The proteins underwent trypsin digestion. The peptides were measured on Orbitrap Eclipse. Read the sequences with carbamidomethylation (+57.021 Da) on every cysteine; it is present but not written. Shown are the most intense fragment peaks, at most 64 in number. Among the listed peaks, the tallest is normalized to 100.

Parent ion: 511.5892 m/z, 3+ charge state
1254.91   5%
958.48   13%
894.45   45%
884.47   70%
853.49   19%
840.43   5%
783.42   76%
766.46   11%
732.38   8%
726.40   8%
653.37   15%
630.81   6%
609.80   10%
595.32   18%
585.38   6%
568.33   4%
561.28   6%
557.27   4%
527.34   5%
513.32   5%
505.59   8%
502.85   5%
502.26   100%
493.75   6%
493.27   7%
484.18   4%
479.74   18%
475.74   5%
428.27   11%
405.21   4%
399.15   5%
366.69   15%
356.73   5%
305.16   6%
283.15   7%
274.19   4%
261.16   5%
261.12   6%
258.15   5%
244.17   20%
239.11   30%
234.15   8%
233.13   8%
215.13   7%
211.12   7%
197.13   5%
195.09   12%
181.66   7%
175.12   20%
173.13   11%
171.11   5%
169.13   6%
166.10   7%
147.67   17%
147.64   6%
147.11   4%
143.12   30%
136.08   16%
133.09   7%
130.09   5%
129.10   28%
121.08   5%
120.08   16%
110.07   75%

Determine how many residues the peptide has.
13 residues.

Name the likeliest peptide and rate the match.
EGKPYPEHGLSYR
Certainty: 99%

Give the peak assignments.
110.07 imm. H, 136.08 imm. Y, 175.12 y1, 258.15 int. GLS, 366.69 y6 2+, 479.74 y8 2+, 505.59 precursor-H2O 3+, 557.27 b5-H2O, 561.28 y9 2+, 595.32 y5, 609.80 y10 2+, 732.38 y6, 958.48 y8
Likely also present: HTGGTFVFR (2+), giving 239.11 b2, 568.33 y4, 726.40 y6, 783.42 y7, 884.47 y8